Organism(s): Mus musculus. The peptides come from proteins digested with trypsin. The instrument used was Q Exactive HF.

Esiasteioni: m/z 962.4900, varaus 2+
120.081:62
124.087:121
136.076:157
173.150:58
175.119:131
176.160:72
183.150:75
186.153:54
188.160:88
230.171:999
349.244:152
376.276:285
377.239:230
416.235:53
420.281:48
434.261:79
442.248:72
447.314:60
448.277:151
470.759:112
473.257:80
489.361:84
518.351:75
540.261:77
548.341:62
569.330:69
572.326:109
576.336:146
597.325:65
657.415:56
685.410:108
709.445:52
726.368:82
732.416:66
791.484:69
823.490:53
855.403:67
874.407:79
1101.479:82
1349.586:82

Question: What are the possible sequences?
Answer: [TMT6plex]-FGYEEMDNGYLK[TMT6plex] [secure, 99%]

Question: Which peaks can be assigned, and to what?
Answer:
- Imm-F, 120.08
- Imm-Y, 136.08
- cleaved tag, 230.17
- a1, 349.24
- y1, 376.28
- b1, 377.24
- b2, 434.26
- y2, 489.36
- a3, 569.33
- b3, 597.33
- y4, 709.45
- b4, 726.37
- y5, 823.49
- b5, 855.40
- b7, 1101.48

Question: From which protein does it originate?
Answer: Peroxisomal acyl-coenzyme A oxidase 1 (Acox1, Q9R0H0), residues 230 to 241 (other genes whose proteins hold it: 2).

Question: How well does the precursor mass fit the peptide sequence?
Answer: The calculated m/z comes out at 962.4818, for an error of +8.5 ppm.

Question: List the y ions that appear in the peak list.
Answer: y1, y2, y4 and y5.